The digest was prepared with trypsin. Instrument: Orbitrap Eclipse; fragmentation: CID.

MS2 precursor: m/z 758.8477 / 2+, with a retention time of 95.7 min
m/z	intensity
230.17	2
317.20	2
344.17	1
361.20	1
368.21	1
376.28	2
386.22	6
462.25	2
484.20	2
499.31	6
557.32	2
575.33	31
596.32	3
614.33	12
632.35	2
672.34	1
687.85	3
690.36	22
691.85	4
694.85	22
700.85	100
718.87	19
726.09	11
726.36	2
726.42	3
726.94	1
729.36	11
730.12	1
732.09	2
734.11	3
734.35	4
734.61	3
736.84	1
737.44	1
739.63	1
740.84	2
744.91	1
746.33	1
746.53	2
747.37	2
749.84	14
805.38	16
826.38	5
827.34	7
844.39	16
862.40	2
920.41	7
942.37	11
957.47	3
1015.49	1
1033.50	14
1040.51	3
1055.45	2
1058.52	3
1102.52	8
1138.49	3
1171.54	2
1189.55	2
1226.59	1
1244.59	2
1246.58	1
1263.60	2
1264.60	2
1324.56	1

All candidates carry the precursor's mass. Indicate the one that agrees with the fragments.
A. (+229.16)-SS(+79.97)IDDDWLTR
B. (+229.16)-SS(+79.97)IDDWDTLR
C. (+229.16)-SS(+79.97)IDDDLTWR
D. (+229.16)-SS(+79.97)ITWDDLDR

Option C: (+229.16)-SS(+79.97)IDDDLTWR.

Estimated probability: 0.99
Interpreted peaks: y2 at 361.20 | y3 at 462.25 | y4 at 575.33 | y5 at 690.36 | y6 at 805.38 | y7 at 920.41 | y8 at 1033.50 | b1 at 317.20 | b2 at 484.20 | b5 at 827.34 | b6 at 942.37 | b7 at 1055.45 | y2-17 at 344.17 | y4-18 at 557.32 | y5-18 at 672.34 | y8-18 at 1015.49 | y9-98 at 1102.52 | b2-98 at 386.22 | b3-98 at 499.31 | b4-98 at 614.33 | b5-98 at 729.36 | b6-98 at 844.39 | b7-98 at 957.47 | b8-98 at 1058.52 | b8-18 at 1138.49 | b9-98 at 1244.59 | b9-18 at 1324.56 | prec-18^2+ at 749.84 | cleaved tag at 230.17